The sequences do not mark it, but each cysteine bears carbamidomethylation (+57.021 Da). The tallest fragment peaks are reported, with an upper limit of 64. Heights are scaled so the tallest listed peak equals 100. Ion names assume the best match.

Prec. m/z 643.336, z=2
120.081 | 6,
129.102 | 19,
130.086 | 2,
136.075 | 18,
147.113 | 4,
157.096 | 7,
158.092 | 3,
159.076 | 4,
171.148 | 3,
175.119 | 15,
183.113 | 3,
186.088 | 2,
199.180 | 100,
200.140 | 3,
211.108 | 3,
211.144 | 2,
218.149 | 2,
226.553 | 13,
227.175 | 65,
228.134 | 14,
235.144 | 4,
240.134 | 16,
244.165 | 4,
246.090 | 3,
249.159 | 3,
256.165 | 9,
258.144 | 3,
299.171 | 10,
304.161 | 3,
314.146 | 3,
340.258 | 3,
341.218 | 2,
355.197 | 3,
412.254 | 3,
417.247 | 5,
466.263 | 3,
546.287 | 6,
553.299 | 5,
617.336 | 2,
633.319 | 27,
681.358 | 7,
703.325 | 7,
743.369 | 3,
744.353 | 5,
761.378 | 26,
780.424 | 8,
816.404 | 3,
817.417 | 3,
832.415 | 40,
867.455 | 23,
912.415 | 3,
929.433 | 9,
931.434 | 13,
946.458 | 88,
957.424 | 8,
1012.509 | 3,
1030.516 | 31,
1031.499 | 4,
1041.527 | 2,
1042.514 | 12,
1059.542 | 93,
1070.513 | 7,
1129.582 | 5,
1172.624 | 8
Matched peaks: 147.11 = y1; 244.17 = y2; 703.33 = y6; 816.40 = y7; 931.43 = y8; 1030.52 = y9; 1129.58 = y10; 157.10 = b2; 256.17 = b3; 1042.51 = b10; 130.09 = y1-NH3; 355.20 = y3-H2O; 1012.51 = y9-H2O; 780.42 = b8-H2O; 129.10 = a2
Peptide candidates:
1. GVVVDISQDEPK, very strong, 99%
Mods: none
Chemical formula: C55H92N14O21
Calculated mass: 1284.6561 Da
Matched intensity: 16%
Protein match: DNA-directed RNA polymerase subunit beta' (rpoC, H9UF08)
Residues: 1357-1368
Observed mass: 1284.657 Da
Residues whose order the peaks leave open: G1-V2, S7-E10
Further peaks fit a co-eluting peptide: IIINAQSEIER/2 at m/z 643.36, with 175.12 = y1; 227.18 = b2; 304.16 = y2; 340.26 = b3; 417.25 = y3; 546.29 = y4; 633.32 = y5; 761.38 = y6; 832.42 = y7; 946.46 = y8; 1059.54 = y9; 1172.62 = y10

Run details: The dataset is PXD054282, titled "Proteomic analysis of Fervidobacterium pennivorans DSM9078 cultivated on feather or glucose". The analysed material came from Fervidobacterium pennivorans DSM 9078. Sample conditions: strain: DSM 9078; genome: CP003260. The proteins had been digested by trypsin. The mass spectrometer was Orbitrap Exploris 480.